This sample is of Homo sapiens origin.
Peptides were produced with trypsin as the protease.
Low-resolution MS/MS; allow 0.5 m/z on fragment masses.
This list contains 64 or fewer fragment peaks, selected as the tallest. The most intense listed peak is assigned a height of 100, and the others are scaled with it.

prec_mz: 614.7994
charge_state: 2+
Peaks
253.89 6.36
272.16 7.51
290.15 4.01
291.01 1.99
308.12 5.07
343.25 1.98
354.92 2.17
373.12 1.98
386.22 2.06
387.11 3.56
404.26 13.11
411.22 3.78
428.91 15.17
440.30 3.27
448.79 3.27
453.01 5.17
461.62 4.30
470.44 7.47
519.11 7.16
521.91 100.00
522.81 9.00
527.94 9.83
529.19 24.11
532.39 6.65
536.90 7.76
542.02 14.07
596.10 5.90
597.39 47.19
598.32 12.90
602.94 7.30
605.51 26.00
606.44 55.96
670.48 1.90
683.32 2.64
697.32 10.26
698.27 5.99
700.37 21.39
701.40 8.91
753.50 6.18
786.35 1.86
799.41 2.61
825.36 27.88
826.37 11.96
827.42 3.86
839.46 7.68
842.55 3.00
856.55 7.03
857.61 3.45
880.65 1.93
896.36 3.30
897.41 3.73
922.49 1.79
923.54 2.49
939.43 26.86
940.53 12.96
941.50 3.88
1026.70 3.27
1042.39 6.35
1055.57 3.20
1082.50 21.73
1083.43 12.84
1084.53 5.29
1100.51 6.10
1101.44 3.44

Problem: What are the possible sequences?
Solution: GEGERPAQNE(me)K, very likely, 90%

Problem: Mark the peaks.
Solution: 272.16 -> y2-H2O | 290.15 -> y2 | 373.12 -> b4 | 386.22 -> y3-H2O | 387.11 -> y3-NH3 | 404.26 -> y3 | 428.91 -> y7 2+ | 521.91 -> y9 2+ | 529.19 -> b5 | 532.39 -> y4 | 542.02 -> b10 2+ | 683.32 -> y6-NH3 | 697.32 -> b7 | 698.27 -> b7 isotope | 700.37 -> y6 | 701.40 -> y6 isotope | 825.36 -> b8 | 826.37 -> b8 isotope | 839.46 -> y7-NH3 | 856.55 -> y7 | 857.61 -> y7 isotope | 922.49 -> b9-NH3 | 939.43 -> b9 | 940.53 -> b9 isotope | 1082.50 -> b10 | 1083.43 -> b10 isotope

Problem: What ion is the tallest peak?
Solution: Peak at m/z 521.91, assigned y9 2+: the last 9 residues (GERPAQNEK), charge 2+.

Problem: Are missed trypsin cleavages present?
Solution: It has none.

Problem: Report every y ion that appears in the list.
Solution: y2, y3, y4, y6, y7 and y9.

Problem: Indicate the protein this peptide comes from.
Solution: Heterogeneous nuclear ribonucleoprotein M (HNRNPM, P52272), residues 38 to 48.